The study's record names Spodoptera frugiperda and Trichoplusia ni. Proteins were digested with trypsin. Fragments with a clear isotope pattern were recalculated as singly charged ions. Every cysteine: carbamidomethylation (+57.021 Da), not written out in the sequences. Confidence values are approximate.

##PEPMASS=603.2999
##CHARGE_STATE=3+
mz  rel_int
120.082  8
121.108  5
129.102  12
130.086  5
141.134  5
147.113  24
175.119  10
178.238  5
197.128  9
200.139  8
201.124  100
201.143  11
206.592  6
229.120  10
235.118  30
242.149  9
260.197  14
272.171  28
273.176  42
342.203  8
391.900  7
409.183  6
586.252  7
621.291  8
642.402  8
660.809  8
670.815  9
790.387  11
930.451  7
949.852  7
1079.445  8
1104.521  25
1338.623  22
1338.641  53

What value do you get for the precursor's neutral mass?
The m/z less the proton mass (1.00728), all multiplied by 3, is 1806.878 Da.

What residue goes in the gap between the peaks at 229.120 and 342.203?
The residue mass of leucine or isoleucine (L/I) is 113.084, which matches the gap of 113.083.

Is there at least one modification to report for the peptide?
No, nothing to report.

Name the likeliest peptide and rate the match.
1. DILQPHSSFSSFSDIK - 99%

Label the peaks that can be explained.
* 201.124 = a2
* 1338.641 = y12
* 235.118 = int. PH
* 1104.521 = y10
* 147.113 = y1
* 260.197 = y2
* 129.102 = y1-H2O
* 790.387 = y14++
* 229.120 = b2
* 242.149 = int. LQ
* 120.082 = F immonium
* 621.291 = y11++
* 342.203 = b3
* 660.809 = y12-H2O++
* 930.451 = y8
* 409.183 = int. PHSS
* 130.086 = y1-NH3

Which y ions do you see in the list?
y1, y2, y8, y10, y11, y12 and y14.

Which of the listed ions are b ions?
b2 and b3.

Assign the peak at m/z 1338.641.
The annotation at m/z 1338.641 is y12, which stands for the last 12 residues (PHSSFSSFSDIK), charge 1+.